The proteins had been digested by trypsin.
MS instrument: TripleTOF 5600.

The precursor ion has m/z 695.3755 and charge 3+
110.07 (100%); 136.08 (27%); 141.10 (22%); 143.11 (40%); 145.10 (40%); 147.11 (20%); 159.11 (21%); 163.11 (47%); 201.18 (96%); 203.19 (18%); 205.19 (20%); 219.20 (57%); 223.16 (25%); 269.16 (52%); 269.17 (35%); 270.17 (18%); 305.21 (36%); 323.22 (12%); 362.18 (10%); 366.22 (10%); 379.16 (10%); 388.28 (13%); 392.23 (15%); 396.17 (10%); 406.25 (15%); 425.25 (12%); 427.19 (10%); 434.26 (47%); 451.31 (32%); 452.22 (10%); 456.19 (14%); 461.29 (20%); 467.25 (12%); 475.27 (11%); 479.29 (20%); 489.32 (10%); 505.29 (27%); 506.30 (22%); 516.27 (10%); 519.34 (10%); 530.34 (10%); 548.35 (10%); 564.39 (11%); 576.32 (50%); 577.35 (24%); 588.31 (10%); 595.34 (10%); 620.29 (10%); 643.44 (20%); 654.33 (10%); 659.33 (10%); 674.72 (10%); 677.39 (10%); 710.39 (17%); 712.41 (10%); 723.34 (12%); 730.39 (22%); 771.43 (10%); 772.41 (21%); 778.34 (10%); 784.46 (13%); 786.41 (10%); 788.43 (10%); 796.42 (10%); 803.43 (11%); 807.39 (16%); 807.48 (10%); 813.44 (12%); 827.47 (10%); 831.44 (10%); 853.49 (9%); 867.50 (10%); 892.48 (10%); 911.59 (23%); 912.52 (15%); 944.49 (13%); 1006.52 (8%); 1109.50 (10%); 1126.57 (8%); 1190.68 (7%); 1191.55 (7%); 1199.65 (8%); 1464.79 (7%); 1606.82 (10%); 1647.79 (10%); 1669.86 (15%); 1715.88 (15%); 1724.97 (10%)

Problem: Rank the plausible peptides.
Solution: (+304.21)-EAAM(+15.99)ATYDK(+304.21)PIHI [high]

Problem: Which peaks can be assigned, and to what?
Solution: 110.07 is imm. H, 269.16 is y2+, 305.21 is tag ion, 434.26 is b1+, 479.29 is y4+, 505.29 is b2+, 576.32 is b3+, 595.34 is y7++, 643.44 is int. K(+304.21)PI, 803.43 is b9++, 831.44 is b6-CH4SO+, 911.59 is y5+

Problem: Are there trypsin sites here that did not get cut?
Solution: None were missed.

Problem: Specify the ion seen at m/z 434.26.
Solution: That peak, m/z 434.26, is b1+: the first residue (E), charge 1+.

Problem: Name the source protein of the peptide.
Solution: Dihydrolipoyl dehydrogenase (Ahy_B01g055422, A0A445AW73), residues 497 to 509 (other genes whose proteins hold it: 1).